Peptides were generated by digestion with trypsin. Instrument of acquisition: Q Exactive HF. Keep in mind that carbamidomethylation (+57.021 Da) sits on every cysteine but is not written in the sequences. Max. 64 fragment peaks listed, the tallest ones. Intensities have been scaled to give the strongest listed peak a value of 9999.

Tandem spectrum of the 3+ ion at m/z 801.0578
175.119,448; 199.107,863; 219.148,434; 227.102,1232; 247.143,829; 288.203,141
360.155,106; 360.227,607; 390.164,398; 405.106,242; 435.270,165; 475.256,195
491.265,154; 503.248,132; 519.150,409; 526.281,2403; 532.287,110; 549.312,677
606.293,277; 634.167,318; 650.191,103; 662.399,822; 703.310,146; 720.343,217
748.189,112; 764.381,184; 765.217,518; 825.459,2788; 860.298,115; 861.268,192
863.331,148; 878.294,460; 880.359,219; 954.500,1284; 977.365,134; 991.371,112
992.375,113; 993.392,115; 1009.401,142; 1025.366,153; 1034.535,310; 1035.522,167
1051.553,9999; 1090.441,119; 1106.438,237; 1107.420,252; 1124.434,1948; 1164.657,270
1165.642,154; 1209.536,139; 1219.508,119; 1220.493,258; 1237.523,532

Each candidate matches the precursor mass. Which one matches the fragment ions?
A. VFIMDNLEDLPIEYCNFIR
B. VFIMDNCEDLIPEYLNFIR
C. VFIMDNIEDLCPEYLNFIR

Option: B; peptide: VFIMDNCEDLIPEYLNFIR. Looking at matched b and y ions, we get 9 for A, 18 for B and 14 for C.

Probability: 0.99
Peak assignments:
- y1, 175.119
- int. PE-28, 199.107
- a2, 219.148
- int. PE, 227.102
- b2, 247.143
- y2, 288.203
- int. IMD, 360.155
- b3, 360.227
- int. PEY, 390.164
- int. CED, 405.106
- y3, 435.270
- b4, 491.265
- int. IPEY, 503.248
- int. DNCE, 519.150
- y8^2+, 526.281
- y4-17, 532.287
- y4, 549.312
- b5, 606.293
- y5, 662.399
- b6-17, 703.310
- b6, 720.343
- y6, 825.459
- b7, 880.359
- y7, 954.500
- b8-17, 992.375
- b8, 1009.401
- y8-17, 1034.535
- y8, 1051.553
- b9, 1124.434
- b10-18, 1219.508
- b10-17, 1220.493
- b10, 1237.523